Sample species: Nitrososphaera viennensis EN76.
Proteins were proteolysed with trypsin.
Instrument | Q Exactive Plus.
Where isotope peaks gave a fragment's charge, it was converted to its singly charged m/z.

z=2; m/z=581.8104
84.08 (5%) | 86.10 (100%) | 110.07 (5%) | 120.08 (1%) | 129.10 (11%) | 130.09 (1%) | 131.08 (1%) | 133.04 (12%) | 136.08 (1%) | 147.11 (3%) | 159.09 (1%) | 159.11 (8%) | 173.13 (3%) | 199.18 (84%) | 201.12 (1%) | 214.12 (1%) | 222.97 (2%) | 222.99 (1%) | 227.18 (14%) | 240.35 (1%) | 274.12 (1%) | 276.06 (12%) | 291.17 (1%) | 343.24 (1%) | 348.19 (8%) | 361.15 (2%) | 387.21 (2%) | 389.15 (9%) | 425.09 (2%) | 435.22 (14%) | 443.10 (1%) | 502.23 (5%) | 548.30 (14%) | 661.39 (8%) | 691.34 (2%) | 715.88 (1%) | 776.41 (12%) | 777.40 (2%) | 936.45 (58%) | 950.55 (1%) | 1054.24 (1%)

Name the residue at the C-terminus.
K = lysine.

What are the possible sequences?
* LIC[Carbamidomethyl]DILSGGSK | 99%

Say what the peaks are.
147.11: y1+
291.17: y3+
348.19: y4+
435.22: y5+
548.30: y6+
661.39: y7+
776.41: y8+
936.45: y9+
227.18: b2+
387.21: b3+
502.23: b4+
129.10: y1-H2O+
130.09: y1-NH3+
199.18: a2+
173.13: int(LS-CO)
201.12: int(LS)
274.12: int(IC[Carbamidomethyl])
276.06: int(C[Carbamidomethyl]D)
389.15: int(IC[Carbamidomethyl]D)
84.08: immonium K-NH3
86.10: immonium L/I
133.04: immonium C(cam)

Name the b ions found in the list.
b2, b3 and b4.